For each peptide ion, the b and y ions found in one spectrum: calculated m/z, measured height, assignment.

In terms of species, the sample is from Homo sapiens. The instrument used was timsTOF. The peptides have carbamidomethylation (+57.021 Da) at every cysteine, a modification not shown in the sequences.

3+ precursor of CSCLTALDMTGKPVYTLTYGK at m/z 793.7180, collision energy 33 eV
248.07; 34% "b2"
408.10; 61% "b3"
468.25; 52% "y4"
521.18; 40% "b4"
521.28; 38% "y9 2+"
581.33; 54% "y5"
613.84; 100% "y11 2+"
622.23; 86% "b5"
664.37; 65% "y12 2+"
669.80; 45% "b12 2+"
682.38; 43% "y6"
693.27; 25% "b6"
718.32; 45% "b13 2+"
729.89; 58% "y13 2+"
767.86; 48% "b14 2+"
787.40; 54% "y14 2+"
806.35; 33% "b7"
843.94; 86% "y15 2+"
845.44; 43% "y7"
879.46; 46% "y16 2+"
921.38; 72% "b8"
929.98; 37% "y17 2+"
956.45; 57% "b17 2+"
986.53; 39% "y18 2+"
1041.56; 64% "y9"
1052.42; 60% "b9"
1066.54; 45% "y19 2+"
1088.51; 43% "b19 2+"
1110.06; 43% "y20 2+"
1153.47; 42% "b10"
1435.64; 23% "b13"

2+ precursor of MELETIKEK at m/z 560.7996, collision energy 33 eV
261.09; 81% "b2"
404.25; 100% "y3"
517.33; 90% "y4"
604.26; 36% "b5"
618.38; 60% "y5"
717.35; 49% "b6"
747.42; 57% "y6"
860.51; 54% "y7"
974.49; 67% "b8"
989.55; 53% "y8"

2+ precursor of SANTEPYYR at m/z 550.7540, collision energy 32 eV
273.12; 77% "b3"
501.25; 100% "y3"
598.30; 26% "y4"
727.34; 49% "y5"
828.39; 35% "y6"
926.39; 31% "b8"
942.43; 37% "y7"

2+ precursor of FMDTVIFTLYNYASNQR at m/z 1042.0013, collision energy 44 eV
279.12; 77% "b2"
394.14; 15% "b3"
495.19; 26% "b4"
504.25; 51% "y4"
575.29; 22% "y5"
594.26; 22% "b5"
707.34; 100% "b6"
738.35; 21% "y6"
852.40; 78% "y7"
854.41; 34% "b7"
955.46; 19% "b8"
1015.46; 53% "y8"
1128.54; 69% "y9"
1229.59; 15% "y10"
1231.61; 23% "b10"
1345.65; 41% "b11"
1376.66; 53% "y11"
1489.74; 29% "y12"

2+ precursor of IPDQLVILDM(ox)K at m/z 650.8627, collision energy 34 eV
294.15; 47% "y2"
409.18; 33% "y3"
454.23; 69% "b4"
522.26; 98% "y4"
567.31; 26% "b5"
635.34; 42% "y5"
666.38; 100% "b6"
734.41; 36% "y6"
779.47; 34% "b7"
847.50; 28% "y7"
892.55; 21% "b8"
975.55; 27% "y8"
1007.58; 26% "b9"
1090.58; 30% "y9"
1187.63; 31% "y10"

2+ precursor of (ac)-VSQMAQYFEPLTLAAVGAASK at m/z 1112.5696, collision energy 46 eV
305.18; 37% "y3"
357.18; 63% "b3"
433.24; 65% "y5"
488.22; 100% "b4"
532.31; 49% "y6"
559.25; 88% "b5"
603.35; 49% "y7"
674.38; 42% "y8"
687.31; 61% "b6"
787.47; 34% "y9"
850.38; 47% "b7"
888.51; 74% "y10"
997.44; 32% "b8"
1098.65; 39% "y12"
1126.49; 57% "b9"
1223.54; 32% "b10"
1227.69; 44% "y13"
1374.76; 24% "y14"
1537.83; 29% "y15"

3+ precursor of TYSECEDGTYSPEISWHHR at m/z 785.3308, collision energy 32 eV
265.12; 25% "b2"
312.18; 13% "y2"
318.16; 29% "y4 2+"
352.15; 27% "b3"
361.68; 30% "y5 2+"
418.22; 26% "y6 2+"
449.24; 24% "y3"
481.19; 21% "b4"
531.27; 37% "y8 2+"
574.78; 22% "y9 2+"
635.32; 10% "y4"
641.22; 12% "b5"
656.32; 30% "y10 2+"
706.84; 41% "y11 2+"
722.35; 41% "y5"
735.35; 32% "y12 2+"
770.27; 28% "b6"
792.86; 30% "y13 2+"
835.43; 15% "y6"
857.38; 24% "y14 2+"
885.29; 21% "b7"
937.40; 30% "y15 2+"
942.31; 12% "b8"
964.47; 12% "y7"
1001.92; 28% "y16 2+"
1043.36; 7% "b9"
1045.44; 100% "y17 2+"
1061.53; 14% "y8"
1126.97; 16% "y18 2+"
1148.56; 17% "y9"
1206.43; 14% "b10"
1293.46; 12% "b11"

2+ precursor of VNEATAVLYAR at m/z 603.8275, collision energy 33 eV
214.12; 40% "b2"
343.16; 97% "b3"
409.22; 59% "y3"
414.20; 30% "b4"
522.30; 93% "y4"
621.37; 85% "y5"
692.41; 43% "y6"
793.46; 100% "y7"
864.49; 93% "y8"
993.54; 34% "y9"
1107.58; 44% "y10"

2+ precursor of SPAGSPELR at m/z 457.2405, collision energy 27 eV
256.13; 22% "b3"
288.20; 34% "y2"
313.15; 20% "b4"
514.30; 57% "y4"
601.33; 13% "y5"
658.35; 91% "y6"
729.39; 100% "y7"
826.44; 23% "y8"

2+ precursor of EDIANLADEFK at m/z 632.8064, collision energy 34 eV
245.08; 30% "b2"
294.18; 22% "y2"
358.16; 14% "b3"
423.22; 49% "y3"
429.20; 61% "b4"
538.25; 47% "y4"
543.24; 17% "b5"
609.29; 80% "y5"
656.32; 24% "b6"
722.37; 90% "y6"
727.36; 32% "b7"
836.41; 67% "y7"
842.39; 16% "b8"
907.45; 100% "y8"
971.43; 11% "b9"
1020.54; 23% "y9"
1135.56; 23% "y10"

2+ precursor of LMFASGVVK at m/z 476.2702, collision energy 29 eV
392.20; 77% "b3"
402.27; 80% "y4"
463.24; 89% "b4"
489.30; 70% "y5"
550.27; 50% "b5"
560.34; 75% "y6"
706.36; 43% "b7"
707.41; 100% "y7"
838.45; 82% "y8"

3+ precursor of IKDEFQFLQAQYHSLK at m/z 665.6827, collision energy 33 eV
260.20; 36% "y2"
484.29; 72% "y4"
487.76; 63% "y8 2+"
647.35; 52% "y5"
761.38; 61% "b6"
775.41; 81% "y6"
846.45; 60% "y7"
908.45; 43% "b7"
974.51; 100% "y8"